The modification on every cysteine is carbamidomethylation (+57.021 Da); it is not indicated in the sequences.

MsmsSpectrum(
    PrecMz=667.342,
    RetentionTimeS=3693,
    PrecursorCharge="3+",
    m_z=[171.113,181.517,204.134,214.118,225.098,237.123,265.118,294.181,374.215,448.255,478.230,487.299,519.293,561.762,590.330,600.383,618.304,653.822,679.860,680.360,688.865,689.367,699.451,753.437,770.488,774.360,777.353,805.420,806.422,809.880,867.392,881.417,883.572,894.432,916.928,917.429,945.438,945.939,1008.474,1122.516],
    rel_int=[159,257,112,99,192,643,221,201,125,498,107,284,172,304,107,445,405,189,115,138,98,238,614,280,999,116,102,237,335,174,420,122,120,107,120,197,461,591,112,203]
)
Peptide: TYGGVFPGTTTLNTAAPFGK - good, 90%
Modifications: none; Elemental formula: C92H138N22O28; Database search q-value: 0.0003; Source protein: Uncharacterized protein (CHLRE_02g095149v5, A0A2K3E1X6); Location: 231-250; Neutral mass: 1999.004 Da; Order not shown by the fragments: T1-Y2, G3-V5, F6-L12, N13-T14, P17-F18, G19-K20
Peak annotations:
mz,ion
204.134,y2
448.255,y4
519.293,y5
590.330,y6
805.420,y8
265.118,b2
478.230,b5
237.123,a2
214.118,internal GGV

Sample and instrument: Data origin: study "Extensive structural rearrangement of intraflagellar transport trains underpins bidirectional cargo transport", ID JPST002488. The sample was prepared from Chlamydomonas reinhardtii. Peptides were produced with trypsin as the protease. Analysis was carried out on Orbitrap Eclipse.